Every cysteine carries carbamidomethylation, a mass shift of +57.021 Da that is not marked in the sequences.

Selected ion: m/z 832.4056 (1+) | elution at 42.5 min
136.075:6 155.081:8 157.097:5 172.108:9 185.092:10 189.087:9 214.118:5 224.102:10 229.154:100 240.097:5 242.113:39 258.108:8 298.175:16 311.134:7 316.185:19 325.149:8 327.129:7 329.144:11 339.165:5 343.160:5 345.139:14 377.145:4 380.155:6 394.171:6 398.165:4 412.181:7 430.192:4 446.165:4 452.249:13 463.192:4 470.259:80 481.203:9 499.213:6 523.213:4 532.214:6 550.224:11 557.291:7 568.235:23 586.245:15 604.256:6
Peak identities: y2 +PL 229.154; y3 +S 316.185; y5 +PG 470.259; y6 +S 557.291; b2 +TS 189.087; b7 604.256; y3-H2O 298.175; y5-H2O 452.249; b4-H2O 345.139; b6-H2O 499.213; b7-H2O 586.245; int. PG 155.081; int. SP-CO 157.097; int. SP 185.092; int. SPG-H2O 224.102; int. SPG 242.113; int. SSPG 329.144; int. PGSP 339.165
Match: TSSSPGSPL 50%; or TSSSPGSPI 50%
Neutral mass: 831.398 Da

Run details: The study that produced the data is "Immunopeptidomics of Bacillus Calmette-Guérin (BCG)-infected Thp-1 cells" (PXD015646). Conditions of this sample: organism: Homo sapiens infected with Mycobacterium bovis BCG; strain: THP-1; material: macrophage-like cells (PMA-differentiated); treatment: infection with BCG-GFP; extract: HLA class I-bound peptides (W6/32 immunoprecipitation); fraction: pooled odd HPLC fractions. The peptides were analyzed without enzymatic digestion. Mass spectrometer used: Orbitrap Fusion Lumos.